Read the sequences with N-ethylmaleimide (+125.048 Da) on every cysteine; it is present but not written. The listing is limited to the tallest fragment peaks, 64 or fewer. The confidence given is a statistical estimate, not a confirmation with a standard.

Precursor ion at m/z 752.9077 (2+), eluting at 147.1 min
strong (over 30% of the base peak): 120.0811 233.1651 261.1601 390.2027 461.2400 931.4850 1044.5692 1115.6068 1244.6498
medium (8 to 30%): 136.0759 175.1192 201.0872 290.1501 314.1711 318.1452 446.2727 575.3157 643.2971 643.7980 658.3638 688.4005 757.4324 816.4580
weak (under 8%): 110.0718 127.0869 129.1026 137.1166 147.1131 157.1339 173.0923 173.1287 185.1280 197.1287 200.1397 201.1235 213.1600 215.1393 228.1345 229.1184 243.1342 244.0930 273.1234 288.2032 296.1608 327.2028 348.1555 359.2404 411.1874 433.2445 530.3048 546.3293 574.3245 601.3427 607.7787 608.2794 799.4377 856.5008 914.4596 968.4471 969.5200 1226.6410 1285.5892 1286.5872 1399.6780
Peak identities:
a2 233.17
y8 931.49
b2 261.16
imm. F 120.08
y11 1244.65
b4 461.24
y9 1044.57
y10 1115.61
b3 390.20
y5 575.32
y7 816.46
y6 688.40
y4 446.27
y1 175.12
internal IEA 314.17
internal EA 201.09
internal IE 243.13
y11-H2O 1226.64
a4 433.24
y2 288.20
internal AI 185.13
b5 574.32
a5 546.33
y3 359.24
internal EA-CO 173.09
y7-NH3 799.44
internal AI-CO 157.13
internal IE-CO 215.14
internal DQ 244.09
internal ID 229.12
y8-NH3 914.46
internal ID-CO 201.12
internal IEA-H2O 296.16
Proposed peptide: FIEAIDQIESALR
Match probability: 99%
Modifications: none | Elemental formula: C67H109N17O22 | Calculated monoisotopic mass: 1503.7933 Da | Share of listed intensity explained: 76% | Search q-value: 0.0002 | Protein: JIL-1 anchoring and stabilizing protein, isoform A (Jasper, Q9VAA9)

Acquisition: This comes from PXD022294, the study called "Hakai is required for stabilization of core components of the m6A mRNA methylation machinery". The sample was prepared from Drosophila melanogaster. The sample: strain: S2R+; material: cells; silac mix: Hakai knockdown (heavy) vs lacZ control knockdown (light), forward. Enzyme: trypsin. Fragmentation by HCD; spectra measured on Q Exactive Plus.